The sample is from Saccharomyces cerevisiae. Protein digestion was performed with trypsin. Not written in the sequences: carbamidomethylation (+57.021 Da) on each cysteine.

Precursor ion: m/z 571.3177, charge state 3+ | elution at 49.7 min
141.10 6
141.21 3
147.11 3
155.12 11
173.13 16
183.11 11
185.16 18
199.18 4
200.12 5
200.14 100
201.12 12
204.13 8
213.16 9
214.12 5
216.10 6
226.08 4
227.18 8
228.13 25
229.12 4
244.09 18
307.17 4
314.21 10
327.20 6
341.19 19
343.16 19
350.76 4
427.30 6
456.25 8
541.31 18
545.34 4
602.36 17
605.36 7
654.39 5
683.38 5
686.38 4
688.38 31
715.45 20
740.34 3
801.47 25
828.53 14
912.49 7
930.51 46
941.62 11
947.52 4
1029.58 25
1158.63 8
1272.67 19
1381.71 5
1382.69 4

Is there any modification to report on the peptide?
No, there is none to report.

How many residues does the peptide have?
The peptide has 15 residues.

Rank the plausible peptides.
NILVNEVEIFSLHGK (prob. 99%)

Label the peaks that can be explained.
200.14: a2 | 930.51: y8 | 688.38: y6 | 1029.58: y9 | 801.47: y7 | 228.13: b2 | 343.16: internal-VNE | 1272.67: y11 | 341.19: y3 | 541.31: y5 | 185.16: internal-LV-28 | 244.09: internal-NE | 173.13: internal-SL-28 | 201.12: internal-SL | 183.11: internal-SL-18 | 213.16: internal-LV | 204.13: y2 | 1158.63: y10 | 456.25: internal-LVNE | 227.18: internal-IL | 912.49: y8-18 | 216.10: internal-NE-28 | 327.20: internal-LVN | 214.12: internal-VN | 683.38: b6 | 226.08: internal-NE-18 | 199.18: internal-IL-28 | 147.11: y1

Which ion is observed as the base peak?
The ion a2 gives the peak at m/z 200.14; it corresponds to the first 2 residues (NI), charge 1+, minus CO.

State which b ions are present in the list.
b2 and b6.